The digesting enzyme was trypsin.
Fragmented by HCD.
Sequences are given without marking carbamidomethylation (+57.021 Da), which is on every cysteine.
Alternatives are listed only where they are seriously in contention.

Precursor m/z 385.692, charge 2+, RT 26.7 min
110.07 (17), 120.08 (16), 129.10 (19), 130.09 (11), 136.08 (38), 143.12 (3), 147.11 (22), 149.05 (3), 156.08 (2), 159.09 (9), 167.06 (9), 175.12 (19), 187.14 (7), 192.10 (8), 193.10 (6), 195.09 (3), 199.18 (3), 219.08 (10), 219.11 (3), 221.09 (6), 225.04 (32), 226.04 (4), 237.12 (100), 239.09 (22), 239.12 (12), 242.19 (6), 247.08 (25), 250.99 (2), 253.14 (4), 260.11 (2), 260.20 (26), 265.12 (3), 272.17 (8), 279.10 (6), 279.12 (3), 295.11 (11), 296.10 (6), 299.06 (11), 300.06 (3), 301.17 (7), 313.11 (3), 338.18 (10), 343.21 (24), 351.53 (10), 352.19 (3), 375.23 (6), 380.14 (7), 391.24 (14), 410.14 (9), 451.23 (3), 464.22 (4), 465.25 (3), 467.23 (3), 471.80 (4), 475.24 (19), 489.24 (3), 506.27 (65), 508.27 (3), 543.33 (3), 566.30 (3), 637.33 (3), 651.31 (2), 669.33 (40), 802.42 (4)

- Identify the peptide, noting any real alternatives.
  TYDMLK 0.98

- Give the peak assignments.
  147.11: y1 +K
260.20: y2 +L
391.24: y3 +M
506.27: y4 +D
669.33: y5 +Y
265.12: b2 +TY
380.14: b3 +D
129.10: y1-H2O
130.09: y1-NH3
242.19: y2-H2O
489.24: y4-NH3
237.12: a2
219.08: DM-CO internal
247.08: DM internal
279.10: YD internal
410.14: YDM internal
136.08: imm Y

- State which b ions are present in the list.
  b2 and b3.

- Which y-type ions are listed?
  y1, y2, y3, y4 and y5.